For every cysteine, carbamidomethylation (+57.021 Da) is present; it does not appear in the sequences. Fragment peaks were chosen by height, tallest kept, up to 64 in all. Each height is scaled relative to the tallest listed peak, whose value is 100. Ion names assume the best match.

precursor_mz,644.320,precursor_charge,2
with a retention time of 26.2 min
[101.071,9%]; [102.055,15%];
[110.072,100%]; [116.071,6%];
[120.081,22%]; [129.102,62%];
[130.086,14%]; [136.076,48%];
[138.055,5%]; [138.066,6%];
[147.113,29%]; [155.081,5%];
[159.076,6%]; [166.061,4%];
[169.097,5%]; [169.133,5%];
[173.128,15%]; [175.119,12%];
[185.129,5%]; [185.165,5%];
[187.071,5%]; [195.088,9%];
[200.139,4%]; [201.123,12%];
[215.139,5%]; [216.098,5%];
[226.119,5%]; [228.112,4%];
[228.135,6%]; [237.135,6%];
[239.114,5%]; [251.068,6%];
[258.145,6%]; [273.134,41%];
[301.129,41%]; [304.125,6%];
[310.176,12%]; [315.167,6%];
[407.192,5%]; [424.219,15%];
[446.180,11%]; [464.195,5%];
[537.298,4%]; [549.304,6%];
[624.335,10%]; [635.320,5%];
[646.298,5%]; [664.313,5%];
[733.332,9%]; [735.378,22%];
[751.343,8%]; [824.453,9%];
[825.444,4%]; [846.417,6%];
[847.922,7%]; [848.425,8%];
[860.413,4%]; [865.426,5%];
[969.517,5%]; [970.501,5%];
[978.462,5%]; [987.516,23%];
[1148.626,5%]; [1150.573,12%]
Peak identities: 110.072 -> immonium H; 129.102 -> y1-H2O; 130.086 -> y1-NH3; 136.076 -> immonium Y; 147.113 -> y1; 173.128 -> int SI-CO; 200.139 -> int IN-CO; 201.123 -> int SI; 228.135 -> int IN; 273.134 -> a2; 301.129 -> b2; 310.176 -> y2; 315.167 -> int SIN; 407.192 -> y3-NH3; 424.219 -> y3; 446.180 -> b3-H2O; 464.195 -> b3; 537.298 -> y4; 624.335 -> y5; 635.320 -> precursor-H2O^2; 646.298 -> b5-H2O; 664.313 -> b5; 733.332 -> b6-H2O; 751.343 -> b6; 824.453 -> y7; 846.417 -> b7-H2O; 969.517 -> y8-H2O; 970.501 -> y8-NH3; 978.462 -> b8; 987.516 -> y8; 1150.573 -> y9
ID: HYYSISINYK
Match confidence: very strong, 99%
Modifications: none | Formula: C61H86N14O17 | Theoretical neutral mass: 1286.6295 Da | Bond coverage: 8 of 9 | Order taken from the database: S4-I5

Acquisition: Material from Pocillopora acuta was analysed. Sample details: material: whole larvae (pool of 10); time: stage 4 settler. Digestion of the proteins employed trypsin. The spectra come from Q Exactive HF, and fragmentation was by HCD.